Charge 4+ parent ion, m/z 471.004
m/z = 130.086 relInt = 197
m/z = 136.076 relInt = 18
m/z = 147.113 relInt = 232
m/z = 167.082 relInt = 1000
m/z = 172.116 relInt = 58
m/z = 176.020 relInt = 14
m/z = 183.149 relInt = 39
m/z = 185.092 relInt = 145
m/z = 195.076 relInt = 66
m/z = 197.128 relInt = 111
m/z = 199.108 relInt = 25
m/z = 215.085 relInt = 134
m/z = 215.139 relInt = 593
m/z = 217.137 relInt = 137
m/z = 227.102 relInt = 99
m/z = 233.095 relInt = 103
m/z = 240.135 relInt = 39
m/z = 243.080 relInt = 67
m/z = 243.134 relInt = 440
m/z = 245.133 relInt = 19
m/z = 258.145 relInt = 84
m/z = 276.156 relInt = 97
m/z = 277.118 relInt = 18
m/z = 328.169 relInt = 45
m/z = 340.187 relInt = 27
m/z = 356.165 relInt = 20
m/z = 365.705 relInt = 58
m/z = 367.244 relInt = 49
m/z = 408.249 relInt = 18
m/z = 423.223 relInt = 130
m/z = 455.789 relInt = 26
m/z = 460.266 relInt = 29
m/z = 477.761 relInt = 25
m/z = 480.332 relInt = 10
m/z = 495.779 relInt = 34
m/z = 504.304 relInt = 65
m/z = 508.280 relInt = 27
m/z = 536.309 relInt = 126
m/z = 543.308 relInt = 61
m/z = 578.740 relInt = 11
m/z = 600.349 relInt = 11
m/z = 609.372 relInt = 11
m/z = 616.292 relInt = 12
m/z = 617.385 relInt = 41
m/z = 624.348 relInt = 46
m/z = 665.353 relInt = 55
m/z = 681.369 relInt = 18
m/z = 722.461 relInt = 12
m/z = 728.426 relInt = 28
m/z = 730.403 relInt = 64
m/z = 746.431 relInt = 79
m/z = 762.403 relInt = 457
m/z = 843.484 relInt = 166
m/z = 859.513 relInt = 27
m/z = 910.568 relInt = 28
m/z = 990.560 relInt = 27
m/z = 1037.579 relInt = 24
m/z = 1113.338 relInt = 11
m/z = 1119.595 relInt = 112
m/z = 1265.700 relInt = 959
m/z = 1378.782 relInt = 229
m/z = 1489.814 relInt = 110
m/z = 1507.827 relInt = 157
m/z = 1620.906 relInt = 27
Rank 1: EMIELPLRHPEIFEK
Estimated confidence: 0.99
Modified residues: none
Formula: C86H137N21O24S
Backbone bonds with an ion: 10 of 14
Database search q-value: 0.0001
Precursor neutral mass: 1879.987 Da
Peaks accounted for: 130.086 is y1-NH3; 147.113 is y1; 199.108 is internal PE-CO; 215.139 is internal IE-CO; 217.137 is internal MI-CO; 227.102 is internal PE; 233.095 is a2; 243.080 is b2-H2O; 243.134 is internal IE; 245.133 is internal MI; 258.145 is y2-H2O; 276.156 is y2; 277.118 is internal FE; 340.187 is internal ELP; 356.165 is b3-H2O; 367.244 is internal PLR; 423.223 is y3; 460.266 is y11+++; 480.332 is internal LPLR; 504.304 is internal PLRH; 536.309 is y4; 624.348 is y10-H2O++; 665.353 is y5; 730.403 is internal PLRHPE; 762.403 is y6; 1119.595 is b9; 1265.700 is y10; 1378.782 is y11; 1489.814 is y12-H2O; 1507.827 is y12; 1620.906 is y13

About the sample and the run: The specimen is from Nitrososphaera viennensis EN76. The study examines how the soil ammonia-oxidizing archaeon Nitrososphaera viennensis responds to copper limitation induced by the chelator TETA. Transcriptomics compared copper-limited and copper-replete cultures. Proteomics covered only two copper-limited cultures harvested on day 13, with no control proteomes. Enzyme: trypsin. Acquisition was done on Q Exactive Plus. Where isotope peaks gave a fragment's charge, it was converted to its singly charged m/z.